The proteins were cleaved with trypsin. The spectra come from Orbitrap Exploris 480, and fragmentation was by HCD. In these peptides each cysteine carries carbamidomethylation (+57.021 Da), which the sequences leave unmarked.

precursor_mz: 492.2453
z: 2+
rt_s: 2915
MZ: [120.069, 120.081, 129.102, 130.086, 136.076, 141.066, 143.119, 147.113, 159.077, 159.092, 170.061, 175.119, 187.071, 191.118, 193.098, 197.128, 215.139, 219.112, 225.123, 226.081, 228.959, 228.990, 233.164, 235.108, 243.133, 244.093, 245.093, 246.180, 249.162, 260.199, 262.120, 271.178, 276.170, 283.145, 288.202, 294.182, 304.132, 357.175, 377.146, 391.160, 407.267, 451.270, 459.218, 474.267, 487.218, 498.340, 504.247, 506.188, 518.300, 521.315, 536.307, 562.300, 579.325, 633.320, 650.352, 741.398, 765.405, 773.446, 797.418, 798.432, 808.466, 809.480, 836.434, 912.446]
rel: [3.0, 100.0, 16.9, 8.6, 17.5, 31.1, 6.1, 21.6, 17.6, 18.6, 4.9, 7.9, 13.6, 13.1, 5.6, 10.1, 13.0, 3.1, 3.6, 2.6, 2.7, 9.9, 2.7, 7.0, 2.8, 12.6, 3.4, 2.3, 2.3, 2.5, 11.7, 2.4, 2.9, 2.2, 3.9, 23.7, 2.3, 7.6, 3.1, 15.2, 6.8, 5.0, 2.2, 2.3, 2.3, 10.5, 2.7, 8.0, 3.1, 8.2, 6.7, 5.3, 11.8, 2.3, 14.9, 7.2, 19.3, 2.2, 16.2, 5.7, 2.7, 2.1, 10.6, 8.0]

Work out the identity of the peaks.
147.113 = y1 +K | 294.182 = y2 +F | 407.267 = y3 +I | 536.307 = y4 +E | 650.352 = y5 +N | 797.418 = y6 +F | 912.446 = y7 +D | 187.071 = b2 +AD | 129.102 = y1-H2O | 130.086 = y1-NH3 | 276.170 = y2-H2O | 518.300 = y4-H2O | 633.320 = y5-NH3 | 159.077 = a2 | 357.175 = int NEI | 377.146 = int DFN | 391.160 = int FNE | 504.247 = int FNEI | 506.188 = int DFNE | 120.081 = Imm-F

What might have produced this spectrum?
ADFNEIFK
Assignment confidence: 0.99
Alternative assignments: nothing close

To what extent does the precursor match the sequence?
The theoretical value, m/z 492.2453, yields a relative error of +0.1 ppm.